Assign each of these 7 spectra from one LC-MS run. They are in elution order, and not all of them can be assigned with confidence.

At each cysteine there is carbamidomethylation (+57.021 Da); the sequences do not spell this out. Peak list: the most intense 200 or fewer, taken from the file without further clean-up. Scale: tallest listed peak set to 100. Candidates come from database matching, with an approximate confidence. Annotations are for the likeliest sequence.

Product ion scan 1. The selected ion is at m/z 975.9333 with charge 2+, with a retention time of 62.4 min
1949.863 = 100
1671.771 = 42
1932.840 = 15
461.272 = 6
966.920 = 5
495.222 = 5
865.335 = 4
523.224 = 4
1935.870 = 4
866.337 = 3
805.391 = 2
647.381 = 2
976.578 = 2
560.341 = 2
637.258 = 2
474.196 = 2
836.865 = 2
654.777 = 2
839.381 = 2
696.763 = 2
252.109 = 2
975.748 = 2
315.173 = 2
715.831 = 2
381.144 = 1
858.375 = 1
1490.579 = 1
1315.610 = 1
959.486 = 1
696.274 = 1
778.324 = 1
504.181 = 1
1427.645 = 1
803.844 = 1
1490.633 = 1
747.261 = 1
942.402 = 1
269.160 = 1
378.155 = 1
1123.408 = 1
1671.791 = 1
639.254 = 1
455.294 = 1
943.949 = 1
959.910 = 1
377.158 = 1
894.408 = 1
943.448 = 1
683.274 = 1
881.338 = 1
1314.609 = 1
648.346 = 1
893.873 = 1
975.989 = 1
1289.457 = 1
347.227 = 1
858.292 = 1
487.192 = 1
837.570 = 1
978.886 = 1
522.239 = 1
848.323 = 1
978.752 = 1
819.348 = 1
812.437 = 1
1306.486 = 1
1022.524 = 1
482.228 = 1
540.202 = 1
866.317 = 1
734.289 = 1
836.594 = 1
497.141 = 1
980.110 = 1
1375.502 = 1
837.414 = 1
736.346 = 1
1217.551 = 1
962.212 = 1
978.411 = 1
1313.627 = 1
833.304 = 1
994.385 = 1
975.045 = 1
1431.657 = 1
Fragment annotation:
347.23 → y3 +SIK
461.27 → y4 +N
560.34 → y5 +V
647.38 → y6 +S
1313.63 → y11
1427.65 → y12 +N
1671.77 → y14 +PF
523.22 → b4
637.26 → b5 +N
865.34 → b7 +NN
734.29 → b6-NH3
848.32 → b7-NH3
1123.41 → b9-NH3
495.22 → a4
966.92 → prec-NH3(2+)
1949.86 → prec
474.20 → DPFN internal
866.34 → b7 iso1
Interpretation: YDPFNNNQM[+15.9949]YSVNSIK via the M+1 peak (prob. 60%) or YDPFNNNQ[+0.9840]M[+15.9949]YSVNSIK (prob. 5%) or YDPFNNN[+0.9840]QM[+15.9949]YSVNSIK (prob. 5%) or YDPFNN[+0.9840]NQM[+15.9949]YSVNSIK (prob. 5%) or anything else (prob. 25%)

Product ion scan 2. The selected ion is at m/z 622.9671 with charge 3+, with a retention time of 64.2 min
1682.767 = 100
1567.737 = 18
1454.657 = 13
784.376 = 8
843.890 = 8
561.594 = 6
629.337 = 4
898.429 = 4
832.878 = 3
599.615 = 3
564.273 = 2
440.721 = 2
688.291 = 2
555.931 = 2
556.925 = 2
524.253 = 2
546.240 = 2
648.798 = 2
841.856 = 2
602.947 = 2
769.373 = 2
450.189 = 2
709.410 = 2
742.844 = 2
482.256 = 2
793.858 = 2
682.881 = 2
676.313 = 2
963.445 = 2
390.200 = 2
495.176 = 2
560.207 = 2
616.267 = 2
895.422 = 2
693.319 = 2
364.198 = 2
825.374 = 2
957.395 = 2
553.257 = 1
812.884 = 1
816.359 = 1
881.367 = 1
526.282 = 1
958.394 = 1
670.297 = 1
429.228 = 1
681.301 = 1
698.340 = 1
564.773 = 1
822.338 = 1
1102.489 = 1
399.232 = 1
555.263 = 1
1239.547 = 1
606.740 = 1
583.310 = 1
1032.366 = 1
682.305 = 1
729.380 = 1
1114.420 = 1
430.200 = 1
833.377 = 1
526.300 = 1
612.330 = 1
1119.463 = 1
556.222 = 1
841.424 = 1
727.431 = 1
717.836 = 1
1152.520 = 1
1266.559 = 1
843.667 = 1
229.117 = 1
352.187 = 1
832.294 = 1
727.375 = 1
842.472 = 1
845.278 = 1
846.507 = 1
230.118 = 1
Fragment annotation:
727.38 → y5
364.20 → y5(2+)
564.27 → y8(2+) +ERD
693.32 → y10(2+) +EE
1454.66 → y11 +S[-18.0106]
1567.74 → y12 +L
784.38 → y12(2+)
1682.77 → y13 +D
561.59 → y13(3+)
898.43 → y14(2+) +I
482.26 → b5
399.23 → y3-H2O
825.37 → y6-NH3
832.88 → y13-H2O(2+)
229.12 → ID internal
390.20 → FLE internal
564.77 → y8(2+) iso1
833.38 → y13-H2O(2+) iso1
Interpretation: AIDLS[-18.0106]EEERDYFLER (prob. 85%) or anything else (prob. 15%)
Calculated monoisotopic mass: 1865.8796 Da | Intensity explained: 64% | Bonds covered: 7 of 14 | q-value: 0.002 | Organism: Flavobacterium johnsoniae

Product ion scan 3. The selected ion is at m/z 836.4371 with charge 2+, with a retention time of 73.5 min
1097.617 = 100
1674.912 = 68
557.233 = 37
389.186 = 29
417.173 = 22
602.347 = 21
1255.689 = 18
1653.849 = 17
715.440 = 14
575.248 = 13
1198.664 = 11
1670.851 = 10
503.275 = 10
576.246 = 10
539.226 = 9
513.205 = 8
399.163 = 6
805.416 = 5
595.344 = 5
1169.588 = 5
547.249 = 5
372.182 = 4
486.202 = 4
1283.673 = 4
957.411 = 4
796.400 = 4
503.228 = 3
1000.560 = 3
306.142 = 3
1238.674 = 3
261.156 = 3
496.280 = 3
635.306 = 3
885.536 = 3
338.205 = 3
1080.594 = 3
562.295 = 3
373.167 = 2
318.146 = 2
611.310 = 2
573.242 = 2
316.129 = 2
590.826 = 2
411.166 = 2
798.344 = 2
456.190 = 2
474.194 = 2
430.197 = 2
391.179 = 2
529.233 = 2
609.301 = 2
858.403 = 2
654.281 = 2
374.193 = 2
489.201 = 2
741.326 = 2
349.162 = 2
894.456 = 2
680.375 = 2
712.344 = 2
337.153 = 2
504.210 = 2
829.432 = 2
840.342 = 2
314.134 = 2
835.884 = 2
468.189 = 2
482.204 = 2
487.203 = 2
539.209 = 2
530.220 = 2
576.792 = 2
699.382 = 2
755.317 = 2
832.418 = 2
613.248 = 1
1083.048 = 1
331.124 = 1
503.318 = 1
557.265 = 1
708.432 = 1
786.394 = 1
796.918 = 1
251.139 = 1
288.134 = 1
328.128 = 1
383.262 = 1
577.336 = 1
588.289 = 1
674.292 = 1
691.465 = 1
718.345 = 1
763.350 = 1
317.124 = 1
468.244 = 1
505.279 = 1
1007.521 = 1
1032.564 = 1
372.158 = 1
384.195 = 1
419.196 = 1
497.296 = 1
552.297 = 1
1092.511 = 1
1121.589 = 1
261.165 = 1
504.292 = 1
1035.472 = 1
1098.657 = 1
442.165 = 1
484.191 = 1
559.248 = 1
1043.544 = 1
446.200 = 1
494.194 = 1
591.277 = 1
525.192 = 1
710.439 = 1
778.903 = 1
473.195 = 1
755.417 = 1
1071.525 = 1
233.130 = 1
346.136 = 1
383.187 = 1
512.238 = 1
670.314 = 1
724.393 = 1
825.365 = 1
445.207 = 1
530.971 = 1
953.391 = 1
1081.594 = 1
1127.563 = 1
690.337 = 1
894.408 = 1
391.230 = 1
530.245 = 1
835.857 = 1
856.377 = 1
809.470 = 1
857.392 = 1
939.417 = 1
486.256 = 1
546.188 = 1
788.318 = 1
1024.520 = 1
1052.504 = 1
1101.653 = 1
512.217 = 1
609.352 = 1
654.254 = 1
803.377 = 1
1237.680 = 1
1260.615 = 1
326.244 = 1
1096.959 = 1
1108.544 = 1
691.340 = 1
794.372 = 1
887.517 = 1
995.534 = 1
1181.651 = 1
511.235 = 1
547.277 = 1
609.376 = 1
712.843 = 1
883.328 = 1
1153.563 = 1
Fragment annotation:
261.16 → y2 +NK
503.28 → y4 +IE
602.35 → y5 +V
715.44 → y6 +I
885.54 → y8 +GL
1000.56 → y9 +D
1097.62 → y10 +P
1198.66 → y11 +T
1255.69 → y12 +G
316.13 → b3 +AN[-17.0265]F
417.17 → b4 +T
474.19 → b5 +G
575.25 → b6 +T
957.41 → b10
1169.59 → b12 +IV
372.18 → y3-H2O
373.17 → y3-NH3
486.26 → y4-NH3
1080.59 → y10-NH3
1181.65 → y11-NH3
590.83 → y11-H2O(2+)
1237.68 → y12-H2O
1238.67 → y12-NH3
399.16 → b4-H2O
456.19 → b5-H2O
557.23 → b6-H2O
654.28 → b7-H2O
939.42 → b10-H2O
1052.50 → b11-H2O
288.13 → a3
446.20 → a5
547.25 → a6
306.14 → FTG internal
314.13 → TPD internal
326.24 → LIV internal
328.13 → N[-17.0265]FT-H2O internal
346.14 → N[-17.0265]FT internal
383.26 → GLIV internal
595.34 → PDGLIV internal
576.25 → b6 iso1
1081.59 → y10-NH3 iso1
Interpretation: AN[-17.0265]FTGTPDGLIVIENK (prob. 70%) or anything else (prob. 30%)

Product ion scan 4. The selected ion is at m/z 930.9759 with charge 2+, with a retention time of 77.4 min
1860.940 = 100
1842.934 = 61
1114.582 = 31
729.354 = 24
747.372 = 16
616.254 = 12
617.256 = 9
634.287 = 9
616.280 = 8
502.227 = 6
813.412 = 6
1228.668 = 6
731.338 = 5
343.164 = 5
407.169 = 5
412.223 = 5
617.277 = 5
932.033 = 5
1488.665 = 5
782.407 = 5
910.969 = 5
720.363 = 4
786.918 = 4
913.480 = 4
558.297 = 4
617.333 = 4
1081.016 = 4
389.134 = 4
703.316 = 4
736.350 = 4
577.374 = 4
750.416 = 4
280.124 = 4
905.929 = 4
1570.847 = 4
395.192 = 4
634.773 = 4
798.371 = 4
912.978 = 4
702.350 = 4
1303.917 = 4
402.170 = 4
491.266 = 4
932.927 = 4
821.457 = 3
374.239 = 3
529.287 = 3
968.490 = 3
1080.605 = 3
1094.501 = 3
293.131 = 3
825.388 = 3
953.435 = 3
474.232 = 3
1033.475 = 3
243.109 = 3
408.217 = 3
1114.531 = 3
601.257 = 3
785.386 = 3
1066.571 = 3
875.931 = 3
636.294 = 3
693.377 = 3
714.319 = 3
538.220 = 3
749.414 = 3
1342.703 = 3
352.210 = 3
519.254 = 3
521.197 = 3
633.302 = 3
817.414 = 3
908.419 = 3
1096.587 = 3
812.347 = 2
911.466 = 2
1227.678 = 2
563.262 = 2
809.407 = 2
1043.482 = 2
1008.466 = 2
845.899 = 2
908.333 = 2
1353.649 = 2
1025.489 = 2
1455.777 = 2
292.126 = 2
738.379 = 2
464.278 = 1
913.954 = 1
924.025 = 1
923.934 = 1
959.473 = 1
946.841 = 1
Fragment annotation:
464.28 → y4
577.37 → y5 +I
749.41 → y7 +GD
1114.58 → y11
1227.68 → y12 +L
1342.70 → y13 +D
1455.78 → y14 +L
292.13 → b2 +QY
519.25 → b4 +NL
634.29 → b5 +D
747.37 → b6 +L
1096.59 → y11-H2O
502.23 → b4-NH3
616.28 → b5-H2O
729.35 → b6-H2O
1094.50 → b10-H2O
1860.94 → prec
538.22 → PNT[-18.0106]AGD internal
Interpretation: QYNLDLPNT[-18.0106]AGDILFGK (prob. 80%) or anything else (prob. 20%)

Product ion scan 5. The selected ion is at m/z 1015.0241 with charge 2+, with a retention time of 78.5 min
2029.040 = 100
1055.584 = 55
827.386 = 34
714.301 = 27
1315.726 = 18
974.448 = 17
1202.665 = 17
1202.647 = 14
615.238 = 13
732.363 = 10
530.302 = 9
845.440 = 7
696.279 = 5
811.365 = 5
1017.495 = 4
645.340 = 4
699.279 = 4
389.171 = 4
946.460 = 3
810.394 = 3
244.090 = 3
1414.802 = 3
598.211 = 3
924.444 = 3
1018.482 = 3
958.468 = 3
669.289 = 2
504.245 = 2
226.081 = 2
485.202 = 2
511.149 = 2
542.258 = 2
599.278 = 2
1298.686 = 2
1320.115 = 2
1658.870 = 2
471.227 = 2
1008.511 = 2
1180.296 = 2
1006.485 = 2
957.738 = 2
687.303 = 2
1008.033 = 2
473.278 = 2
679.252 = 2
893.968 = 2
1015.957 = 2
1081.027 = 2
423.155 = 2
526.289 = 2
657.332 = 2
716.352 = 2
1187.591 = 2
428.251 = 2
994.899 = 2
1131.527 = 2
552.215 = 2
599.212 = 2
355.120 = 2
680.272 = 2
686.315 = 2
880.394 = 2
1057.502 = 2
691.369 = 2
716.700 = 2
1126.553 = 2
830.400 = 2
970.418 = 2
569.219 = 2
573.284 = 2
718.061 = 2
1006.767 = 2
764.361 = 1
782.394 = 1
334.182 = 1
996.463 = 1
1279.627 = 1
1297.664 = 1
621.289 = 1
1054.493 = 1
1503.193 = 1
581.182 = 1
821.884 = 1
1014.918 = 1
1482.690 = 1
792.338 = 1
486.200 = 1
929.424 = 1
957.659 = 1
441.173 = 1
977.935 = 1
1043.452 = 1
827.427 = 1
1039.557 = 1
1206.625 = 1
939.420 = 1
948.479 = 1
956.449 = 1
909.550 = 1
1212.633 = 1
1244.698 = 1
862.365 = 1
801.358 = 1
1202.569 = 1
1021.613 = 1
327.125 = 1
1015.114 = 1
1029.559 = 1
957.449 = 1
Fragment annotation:
473.28 → y4
530.30 → y5 +G
645.34 → y6 +D
732.36 → y7 +S
845.44 → y8 +I
1055.58 → y10 +PI
1202.65 → y11 +F
1315.73 → y12 +I
1414.80 → y13 +V
244.09 → b3 +N[+0.9840]GA
615.24 → b6 +QNE
714.30 → b7 +V
827.39 → b8 +I
974.45 → b9 +F
1297.66 → b12 +PII
827.43 → y8-H2O
1298.69 → y12-NH3
226.08 → b3-H2O
355.12 → b4-NH3
598.21 → b6-NH3
696.28 → b7-H2O
956.45 → b9-H2O
1054.49 → b10-NH3
1482.69 → b14-NH3
946.46 → a9
1006.49 → prec-NH3(2+)
526.29 → PIISD internal
599.21 → b6-NH3 iso1
957.45 → b9-H2O iso1
Interpretation: N[+0.9840]GAQNEVIFPIISDGNAIR (prob. 80%) or NGAQN[+0.9840]EVIFPIISDGNAIR (prob. 15%)
Organism: Flavobacterium johnsoniae

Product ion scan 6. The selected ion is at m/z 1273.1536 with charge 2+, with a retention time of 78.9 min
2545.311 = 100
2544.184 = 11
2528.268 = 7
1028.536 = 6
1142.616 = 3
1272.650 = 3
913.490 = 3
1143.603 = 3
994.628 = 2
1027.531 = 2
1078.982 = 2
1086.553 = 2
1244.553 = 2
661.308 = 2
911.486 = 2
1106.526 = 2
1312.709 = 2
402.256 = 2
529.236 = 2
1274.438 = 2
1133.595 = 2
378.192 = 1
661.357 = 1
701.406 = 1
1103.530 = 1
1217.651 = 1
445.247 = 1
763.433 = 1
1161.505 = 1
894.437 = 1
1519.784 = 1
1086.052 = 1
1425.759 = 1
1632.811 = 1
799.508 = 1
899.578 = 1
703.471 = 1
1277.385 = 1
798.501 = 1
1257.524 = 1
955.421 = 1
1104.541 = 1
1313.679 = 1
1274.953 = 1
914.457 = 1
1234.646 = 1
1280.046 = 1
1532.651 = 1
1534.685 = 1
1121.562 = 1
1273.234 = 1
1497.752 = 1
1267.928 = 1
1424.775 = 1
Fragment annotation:
701.41 → y6
913.49 → y8 +PD
1027.53 → y9 +N
1425.76 → y13
1028.54 → y19(2+)
1632.81 → b15
1133.60 → y21-NH3(2+)
661.31 → b6-NH3
1103.53 → b10-NH3
2545.31 → prec
1104.54 → b10-NH3 iso1
Interpretation: YVINTSTNNIIGN[+0.9840]INPDWIGGIR (prob. 45%) or anything else (prob. 55%)

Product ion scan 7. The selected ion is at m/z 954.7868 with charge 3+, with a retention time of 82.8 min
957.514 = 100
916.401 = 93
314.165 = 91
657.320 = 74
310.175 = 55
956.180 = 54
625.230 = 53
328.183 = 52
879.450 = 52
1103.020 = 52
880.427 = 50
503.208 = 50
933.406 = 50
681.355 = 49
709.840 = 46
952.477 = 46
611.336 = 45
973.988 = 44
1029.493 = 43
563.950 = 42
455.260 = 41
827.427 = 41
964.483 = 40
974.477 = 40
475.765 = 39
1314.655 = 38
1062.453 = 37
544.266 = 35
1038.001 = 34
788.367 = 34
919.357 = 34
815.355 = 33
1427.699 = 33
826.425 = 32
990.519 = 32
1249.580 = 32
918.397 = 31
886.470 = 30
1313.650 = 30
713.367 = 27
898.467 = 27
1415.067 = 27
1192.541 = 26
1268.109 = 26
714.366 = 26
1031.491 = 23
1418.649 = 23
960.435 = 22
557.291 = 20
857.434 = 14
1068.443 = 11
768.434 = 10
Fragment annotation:
544.27 → y5
916.40 → y8 +EEN
1029.49 → y9 +L
1192.54 → y10 +Y
933.41 → y16(2+)
328.18 → b3 +EVV
611.34 → b6 +SPV
826.43 → b8 +SQ
1313.65 → b13
310.18 → b3-H2O
879.45 → b9-H2O
880.43 → b9-NH3
827.43 → b8 iso1
1314.66 → b13 iso1
Interpretation: EVVSPVSQAVGEMLENYLEENPNDAK via the M+1 peak (prob. 90%)
Calculated monoisotopic mass: 2860.3437 Da | Intensity explained: 31% | Bonds covered: 9 of 25 | Organism: Flavobacterium johnsoniae

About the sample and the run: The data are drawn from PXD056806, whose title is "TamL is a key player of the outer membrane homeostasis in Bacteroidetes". Taxon: Flavobacterium johnsoniae. Experimental condition: medium: CYE medium. Enzyme used for proteolysis: trypsin. Instrument of acquisition: timsTOF Pro.